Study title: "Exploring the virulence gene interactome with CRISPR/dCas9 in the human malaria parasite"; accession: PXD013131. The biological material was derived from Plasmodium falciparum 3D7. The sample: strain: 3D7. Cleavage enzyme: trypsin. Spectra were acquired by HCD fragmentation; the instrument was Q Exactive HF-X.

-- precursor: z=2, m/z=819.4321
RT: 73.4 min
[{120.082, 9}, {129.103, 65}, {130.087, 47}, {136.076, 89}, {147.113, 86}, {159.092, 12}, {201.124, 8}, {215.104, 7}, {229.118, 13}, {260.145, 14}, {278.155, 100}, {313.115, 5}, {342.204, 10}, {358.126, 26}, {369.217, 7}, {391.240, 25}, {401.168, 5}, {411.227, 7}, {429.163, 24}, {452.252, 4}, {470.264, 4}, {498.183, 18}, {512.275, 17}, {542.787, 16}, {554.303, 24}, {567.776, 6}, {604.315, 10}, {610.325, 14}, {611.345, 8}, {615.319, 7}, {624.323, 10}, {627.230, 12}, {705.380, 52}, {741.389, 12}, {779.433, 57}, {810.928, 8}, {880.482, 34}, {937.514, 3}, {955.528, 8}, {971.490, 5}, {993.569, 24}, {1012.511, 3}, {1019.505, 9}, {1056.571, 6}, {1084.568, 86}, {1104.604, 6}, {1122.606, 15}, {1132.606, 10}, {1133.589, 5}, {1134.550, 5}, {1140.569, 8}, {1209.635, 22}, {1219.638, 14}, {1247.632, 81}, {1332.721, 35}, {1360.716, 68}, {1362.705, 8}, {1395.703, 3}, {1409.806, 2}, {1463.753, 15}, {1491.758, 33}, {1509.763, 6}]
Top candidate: LDLAGRDLTEYLMK
Probability correct: 99%
Mods: none; Molecular formula: C72H120N18O23S; Mass error: +0.1 ppm; Matched intensity: 70%; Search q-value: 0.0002; Organism: Plasmodium falciparum; Measured neutral mass: 1636.850 Da
Assignments:
  278.155 y2+
  136.076 immonium Y
  1084.568 b10+
  147.113 y1+
  1247.632 b11+
  1360.716 b12+
  129.103 y1-H2O+
  705.380 y12++
  130.087 y1-NH3+
  1332.721 a12+
  1491.758 b13+
  391.240 y3+
  554.303 y4+
  542.787 b10++
  1219.638 a11+
  260.145 y2-H2O+
  229.118 b2+
  741.389 b7+
  604.315 y10-H2O++
  342.204 b3+
  624.323 b11++
  955.528 b9+
  201.124 a2+
  810.928 p-NH3++
  615.319 b11-H2O++
  1056.571 a10+
  470.264 b5+
  452.252 b5-H2O+
  1012.511 y8+
  937.514 b9-H2O+